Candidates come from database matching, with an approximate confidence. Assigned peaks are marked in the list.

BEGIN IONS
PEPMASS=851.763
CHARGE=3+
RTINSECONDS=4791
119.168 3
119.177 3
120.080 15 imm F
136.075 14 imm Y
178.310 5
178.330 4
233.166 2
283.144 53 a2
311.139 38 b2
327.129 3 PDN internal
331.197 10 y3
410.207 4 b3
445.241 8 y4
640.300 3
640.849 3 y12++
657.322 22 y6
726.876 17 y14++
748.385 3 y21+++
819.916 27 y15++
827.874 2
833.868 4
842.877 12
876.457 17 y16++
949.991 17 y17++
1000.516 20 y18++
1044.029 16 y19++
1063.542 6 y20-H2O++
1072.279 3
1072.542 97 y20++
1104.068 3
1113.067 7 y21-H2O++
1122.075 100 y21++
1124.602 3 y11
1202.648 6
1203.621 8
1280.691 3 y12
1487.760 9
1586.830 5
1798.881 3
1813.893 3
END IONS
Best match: FYVGSTFLWGDRPVSAIPDNPSK
Conf.: confident
Formula: C119H173N29O34; Neutral mass: 2552.267 Da; Residues the ladder does not order: F1-Y2, G10-D11, P13-I17, P18-D19, P21-K23

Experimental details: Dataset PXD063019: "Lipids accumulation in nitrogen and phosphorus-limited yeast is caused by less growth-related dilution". Species listed for the study: Yarrowia lipolytica and Rhodotorula toruloides. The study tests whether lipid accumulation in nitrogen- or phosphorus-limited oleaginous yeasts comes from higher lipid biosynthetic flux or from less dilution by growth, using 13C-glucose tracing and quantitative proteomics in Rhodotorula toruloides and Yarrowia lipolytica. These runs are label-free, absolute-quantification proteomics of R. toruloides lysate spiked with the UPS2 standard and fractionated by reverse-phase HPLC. Sample details: strain: IFO0880; material: cells; method: label-free data-dependent acquisition, Orbitrap Fusion Lumos. The peptides come from proteins digested with trypsin. Fragmentation = HCD.